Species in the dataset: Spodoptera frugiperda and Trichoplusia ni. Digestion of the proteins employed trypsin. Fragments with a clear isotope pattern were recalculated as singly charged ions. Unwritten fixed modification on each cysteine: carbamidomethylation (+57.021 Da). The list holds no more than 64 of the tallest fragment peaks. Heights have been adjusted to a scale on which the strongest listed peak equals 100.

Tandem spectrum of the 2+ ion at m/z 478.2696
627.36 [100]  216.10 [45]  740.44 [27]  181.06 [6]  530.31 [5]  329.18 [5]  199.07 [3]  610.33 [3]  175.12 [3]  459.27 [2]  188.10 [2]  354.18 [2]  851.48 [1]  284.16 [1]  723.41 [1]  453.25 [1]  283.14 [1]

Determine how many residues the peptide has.
It contains 9 residues.

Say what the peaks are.
m/z 175.12: y1
m/z 459.27: y4
m/z 530.31: y5
m/z 627.36: y6
m/z 740.44: y7
m/z 216.10: b2
m/z 329.18: b3
m/z 610.33: y6-NH3
m/z 723.41: y7-NH3
m/z 851.48: y8-NH3
m/z 199.07: b2-NH3
m/z 188.10: a2
m/z 283.14: PAN internal
m/z 354.18: PANA internal
m/z 453.25: PANAV internal

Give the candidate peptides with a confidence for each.
SQLPANAVR
Posterior probability: 99%
Other candidates: none found

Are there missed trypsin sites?
Zero missed sites.

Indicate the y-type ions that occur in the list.
y1, y4, y5, y6 and y7.

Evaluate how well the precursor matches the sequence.
With a calculated m/z of 478.2696, the error comes to 0.0 ppm.

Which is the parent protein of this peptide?
Bifunctional purine biosynthesis protein ATIC (LOC113500912, A0A7E5WBW0, Trichoplusia ni), residues 409 to 417.